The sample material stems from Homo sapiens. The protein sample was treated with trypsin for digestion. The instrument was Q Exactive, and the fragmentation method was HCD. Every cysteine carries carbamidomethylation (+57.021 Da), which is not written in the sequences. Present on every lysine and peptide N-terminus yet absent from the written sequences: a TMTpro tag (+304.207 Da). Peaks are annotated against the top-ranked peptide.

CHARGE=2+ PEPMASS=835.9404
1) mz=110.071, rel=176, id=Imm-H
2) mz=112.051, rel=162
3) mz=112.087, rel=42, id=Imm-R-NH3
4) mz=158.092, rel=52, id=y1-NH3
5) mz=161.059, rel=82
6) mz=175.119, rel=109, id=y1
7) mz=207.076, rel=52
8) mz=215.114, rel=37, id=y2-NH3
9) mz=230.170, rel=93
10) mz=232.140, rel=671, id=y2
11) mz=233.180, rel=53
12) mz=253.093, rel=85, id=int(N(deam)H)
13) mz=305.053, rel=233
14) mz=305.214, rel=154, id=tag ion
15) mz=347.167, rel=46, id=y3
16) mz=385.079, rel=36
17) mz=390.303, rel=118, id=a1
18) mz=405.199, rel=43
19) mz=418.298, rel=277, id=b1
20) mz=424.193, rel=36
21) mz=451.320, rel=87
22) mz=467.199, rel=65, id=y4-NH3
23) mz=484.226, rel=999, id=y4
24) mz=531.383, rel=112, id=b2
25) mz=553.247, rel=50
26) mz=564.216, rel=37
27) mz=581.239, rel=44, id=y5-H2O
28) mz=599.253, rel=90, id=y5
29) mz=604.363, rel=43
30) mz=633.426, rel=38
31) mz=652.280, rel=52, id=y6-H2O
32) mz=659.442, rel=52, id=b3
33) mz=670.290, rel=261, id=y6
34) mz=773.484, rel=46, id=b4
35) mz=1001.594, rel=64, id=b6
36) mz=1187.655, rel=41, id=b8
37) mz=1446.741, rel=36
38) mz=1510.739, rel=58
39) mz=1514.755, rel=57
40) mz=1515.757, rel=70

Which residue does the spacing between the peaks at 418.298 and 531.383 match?
Taking the difference yields 113.085, in agreement with leucine or isoleucine (L/I), residue mass 113.084.

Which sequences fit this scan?
LIQNLDAN(deam)HDGR, probability 99%

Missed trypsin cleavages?
Zero missed sites.